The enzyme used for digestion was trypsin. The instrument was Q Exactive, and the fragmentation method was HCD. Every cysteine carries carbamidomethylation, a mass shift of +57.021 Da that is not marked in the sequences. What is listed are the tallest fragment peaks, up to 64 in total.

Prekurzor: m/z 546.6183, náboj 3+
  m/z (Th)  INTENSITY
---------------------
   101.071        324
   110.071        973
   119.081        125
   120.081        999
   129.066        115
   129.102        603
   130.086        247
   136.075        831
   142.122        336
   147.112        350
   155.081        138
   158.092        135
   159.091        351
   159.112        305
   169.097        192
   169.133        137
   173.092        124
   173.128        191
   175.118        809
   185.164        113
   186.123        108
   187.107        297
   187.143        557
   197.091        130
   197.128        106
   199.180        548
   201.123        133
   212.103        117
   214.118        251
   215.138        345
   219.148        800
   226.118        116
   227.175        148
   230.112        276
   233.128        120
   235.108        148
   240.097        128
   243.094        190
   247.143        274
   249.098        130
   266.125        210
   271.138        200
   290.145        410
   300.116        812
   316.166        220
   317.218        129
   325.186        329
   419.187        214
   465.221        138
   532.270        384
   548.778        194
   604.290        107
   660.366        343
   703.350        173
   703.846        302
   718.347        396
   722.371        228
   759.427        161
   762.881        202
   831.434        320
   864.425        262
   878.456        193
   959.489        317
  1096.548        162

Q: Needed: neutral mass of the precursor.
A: By the relation M = (m/z − 1.00728) × 3, M is 1636.833 Da.

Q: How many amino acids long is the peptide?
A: Length: 13 residues.

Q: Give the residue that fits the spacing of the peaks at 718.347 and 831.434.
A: They sit 113.087 apart, and that matches leucine or isoleucine (L/I) (residue mass 113.084).

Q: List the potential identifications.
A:
  ITQAQHQLWLEDR (firm, 99%)

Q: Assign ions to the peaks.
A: 101.071 is imm Q, 110.071 is imm H, 158.092 is y1-NH3, 159.091 is imm W, 175.118 is y1, 187.143 is a2, 197.128 is b2-H2O, 215.138 is b2, 290.145 is y2, 325.186 is b3-H2O, 419.187 is y3, 465.221 is internal QAQH, 532.270 is y4, 548.778 is y8²⁺, 604.290 is y9-NH3²⁺, 703.350 is y11-H2O²⁺, 703.846 is y11-NH3²⁺, 718.347 is y5, 762.881 is y12²⁺, 831.434 is y6, 959.489 is y7, 1096.548 is y8

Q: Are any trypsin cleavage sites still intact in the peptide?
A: No site was missed.

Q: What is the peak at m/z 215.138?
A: m/z 215.138 represents b2, namely the first 2 residues (IT), charge 1+.

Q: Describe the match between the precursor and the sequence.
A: The theoretical value, m/z 546.6180, yields a relative error of +0.6 ppm.

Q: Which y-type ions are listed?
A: y1, y2, y3, y4, y5, y6, y7, y8 and y12.